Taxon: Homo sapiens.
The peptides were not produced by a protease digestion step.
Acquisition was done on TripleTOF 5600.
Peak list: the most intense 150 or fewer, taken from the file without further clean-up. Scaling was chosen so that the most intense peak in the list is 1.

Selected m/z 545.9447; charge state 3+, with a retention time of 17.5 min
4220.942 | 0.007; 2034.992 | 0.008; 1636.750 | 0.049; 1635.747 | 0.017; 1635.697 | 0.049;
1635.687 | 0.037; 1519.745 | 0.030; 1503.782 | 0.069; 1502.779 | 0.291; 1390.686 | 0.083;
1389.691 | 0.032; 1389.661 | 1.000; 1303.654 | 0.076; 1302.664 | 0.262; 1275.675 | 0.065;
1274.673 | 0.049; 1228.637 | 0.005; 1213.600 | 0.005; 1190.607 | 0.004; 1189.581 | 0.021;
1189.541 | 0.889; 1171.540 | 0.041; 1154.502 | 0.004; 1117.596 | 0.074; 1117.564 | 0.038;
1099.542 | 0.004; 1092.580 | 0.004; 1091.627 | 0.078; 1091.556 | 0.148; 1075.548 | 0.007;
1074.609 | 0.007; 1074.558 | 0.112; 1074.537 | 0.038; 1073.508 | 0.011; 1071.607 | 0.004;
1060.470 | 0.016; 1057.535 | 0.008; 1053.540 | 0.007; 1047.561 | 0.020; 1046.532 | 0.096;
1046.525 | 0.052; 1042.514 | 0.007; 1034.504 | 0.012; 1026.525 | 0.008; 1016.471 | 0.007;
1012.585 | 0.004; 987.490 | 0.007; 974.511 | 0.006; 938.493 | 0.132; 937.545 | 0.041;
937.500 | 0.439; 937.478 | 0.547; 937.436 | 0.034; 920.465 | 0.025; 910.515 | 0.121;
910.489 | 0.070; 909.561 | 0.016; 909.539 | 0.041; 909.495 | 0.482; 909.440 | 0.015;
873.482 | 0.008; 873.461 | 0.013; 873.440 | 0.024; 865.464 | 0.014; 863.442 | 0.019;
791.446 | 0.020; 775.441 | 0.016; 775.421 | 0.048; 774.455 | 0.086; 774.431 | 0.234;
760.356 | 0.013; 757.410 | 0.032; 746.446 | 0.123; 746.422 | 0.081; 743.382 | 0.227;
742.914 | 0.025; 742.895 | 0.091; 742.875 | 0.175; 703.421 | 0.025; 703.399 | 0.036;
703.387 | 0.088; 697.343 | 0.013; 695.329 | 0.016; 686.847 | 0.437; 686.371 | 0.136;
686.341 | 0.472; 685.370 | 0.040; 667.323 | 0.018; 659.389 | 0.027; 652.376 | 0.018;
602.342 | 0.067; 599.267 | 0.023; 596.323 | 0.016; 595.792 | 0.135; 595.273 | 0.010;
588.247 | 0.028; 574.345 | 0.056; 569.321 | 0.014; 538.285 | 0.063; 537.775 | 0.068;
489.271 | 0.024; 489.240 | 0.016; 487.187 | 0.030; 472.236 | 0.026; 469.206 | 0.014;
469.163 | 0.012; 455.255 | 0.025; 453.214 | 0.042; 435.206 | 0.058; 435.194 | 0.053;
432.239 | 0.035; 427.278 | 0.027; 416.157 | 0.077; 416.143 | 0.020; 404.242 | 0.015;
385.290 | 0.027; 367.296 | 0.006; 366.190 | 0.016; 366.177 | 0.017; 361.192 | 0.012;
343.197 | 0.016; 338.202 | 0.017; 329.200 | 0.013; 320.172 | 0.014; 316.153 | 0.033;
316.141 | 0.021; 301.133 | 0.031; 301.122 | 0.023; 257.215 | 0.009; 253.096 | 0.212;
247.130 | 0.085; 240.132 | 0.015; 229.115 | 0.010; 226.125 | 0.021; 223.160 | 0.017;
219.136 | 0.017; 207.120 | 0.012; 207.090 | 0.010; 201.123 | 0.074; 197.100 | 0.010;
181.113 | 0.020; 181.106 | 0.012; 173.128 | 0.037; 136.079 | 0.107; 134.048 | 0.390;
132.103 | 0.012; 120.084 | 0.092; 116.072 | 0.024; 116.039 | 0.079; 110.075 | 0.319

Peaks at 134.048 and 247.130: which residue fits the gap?
The two peaks differ by 113.082; this matches leucine or isoleucine (L/I), residue mass 113.084.

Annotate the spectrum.
y1 (134.05); y2 (247.13); b3 (432.24); b5 (602.34); b6 (703.39); b7 (774.43); b8 (937.50); b9 (1074.56); b9 2+ (537.78); b10 (1189.58); b11 (1302.66); b12 (1389.69); b13 (1502.78); y2-H2O (229.12); y3-H2O (316.15); y9-H2O (1016.47); b4-NH3 (472.24); b6-H2O (685.37); b6-NH3 (686.37); b6-H2O 2+ (343.20); b7-NH3 (757.41); b8-NH3 (920.47); b9-NH3 (1057.54); b12-H2O 2+ (686.34); b13-H2O 2+ (742.90); b13-NH3 2+ (743.38); a3 (404.24); a5 (574.35); a8 (909.50); a11 (1274.67); int HDI (366.18); int YHD (416.16); int HDIS (453.21); imm. F (120.08); imm. Y (136.08); b12-H2O 2+ isotope (686.85); b7 isotope (775.44); a11 isotope (1275.68); b13 isotope (1503.78)

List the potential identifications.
{"FQRGLTAYHDISLD": 0.99}

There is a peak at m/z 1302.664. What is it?
For m/z 1302.664, the assignment is b11: the first 11 residues (FQRGLTAYHDI), charge 1+.

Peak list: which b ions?
b3, b5, b6, b7, b8, b9, b10, b11, b12 and b13.

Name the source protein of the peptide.
Integral membrane protein 2C (ITM2C, Q9NQX7), residues 148 to 161.

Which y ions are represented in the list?
y1 and y2.